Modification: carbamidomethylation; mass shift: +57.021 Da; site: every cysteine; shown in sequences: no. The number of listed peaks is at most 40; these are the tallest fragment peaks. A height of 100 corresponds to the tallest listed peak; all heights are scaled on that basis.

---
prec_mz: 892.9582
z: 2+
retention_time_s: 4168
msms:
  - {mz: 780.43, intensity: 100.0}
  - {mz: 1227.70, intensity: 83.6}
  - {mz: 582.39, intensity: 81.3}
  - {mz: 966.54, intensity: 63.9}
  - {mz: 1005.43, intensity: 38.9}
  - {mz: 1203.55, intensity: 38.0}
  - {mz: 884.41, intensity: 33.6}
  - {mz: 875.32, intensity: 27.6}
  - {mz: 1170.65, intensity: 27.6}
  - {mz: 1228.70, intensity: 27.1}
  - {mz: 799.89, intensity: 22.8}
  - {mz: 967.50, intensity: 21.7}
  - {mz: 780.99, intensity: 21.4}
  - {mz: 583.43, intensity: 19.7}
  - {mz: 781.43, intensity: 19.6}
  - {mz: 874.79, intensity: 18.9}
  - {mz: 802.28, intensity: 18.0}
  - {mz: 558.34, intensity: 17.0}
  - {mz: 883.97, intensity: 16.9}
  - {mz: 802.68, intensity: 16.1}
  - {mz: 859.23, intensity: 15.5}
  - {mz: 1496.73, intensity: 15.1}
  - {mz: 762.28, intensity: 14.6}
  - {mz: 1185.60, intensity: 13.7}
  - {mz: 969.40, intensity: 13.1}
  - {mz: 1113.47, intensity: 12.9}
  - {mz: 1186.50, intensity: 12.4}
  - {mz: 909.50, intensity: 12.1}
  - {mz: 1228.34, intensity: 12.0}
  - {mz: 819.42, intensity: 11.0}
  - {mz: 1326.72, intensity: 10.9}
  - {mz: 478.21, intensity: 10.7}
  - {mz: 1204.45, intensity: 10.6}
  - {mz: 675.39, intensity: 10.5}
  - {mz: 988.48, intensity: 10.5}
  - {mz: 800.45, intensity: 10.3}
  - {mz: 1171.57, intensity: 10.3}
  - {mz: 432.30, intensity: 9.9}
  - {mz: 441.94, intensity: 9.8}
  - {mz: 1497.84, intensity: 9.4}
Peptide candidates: {"VSTGNVGGFGEPTPPVAAK": 0.99}
Modified residues: none; Cleavages seen: 10 of 18; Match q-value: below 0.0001; Protein: Fibronectin type-III domain-containing protein (AB1Y20_005162, A0AB34J5E3); Residues: 707-725; Order taken from the database: V1-S2, T3-N5, P12-T13, P14-V16, A17-K19
What each peak is:
m/z 582.39: y6
m/z 780.43: y8
m/z 909.50: y9
m/z 966.54: y10
m/z 1113.47: y11
m/z 1170.65: y12
m/z 1227.70: y13
m/z 1326.72: y14
m/z 799.89: y17^2
m/z 558.34: b6
m/z 819.42: b9
m/z 1005.43: b11
m/z 1203.55: b13
m/z 1496.73: b16
m/z 988.48: b11-NH3
m/z 1185.60: b13-H2O
m/z 884.41: parent-H2O^2
m/z 583.43: y6+i
m/z 967.50: y10+i
m/z 1171.57: y12+i
m/z 1186.50: b13-H2O+i
m/z 1204.45: b13+i

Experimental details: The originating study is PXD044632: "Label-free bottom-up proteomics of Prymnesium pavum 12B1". Organism of origin: Prymnesium parvum. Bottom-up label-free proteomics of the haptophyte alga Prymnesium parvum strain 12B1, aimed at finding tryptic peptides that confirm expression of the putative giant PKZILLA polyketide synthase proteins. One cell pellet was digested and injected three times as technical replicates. Recorded for this sample: strain: 12B1; material: lyophilized cell pellet; extract: tryptic peptides (urea/SDS lysate). The protease used was trypsin. Mass spectrometer: Orbitrap Fusion. Fragmentation method: CID. Fragment masses are of low resolution, good to about 0.5 m/z.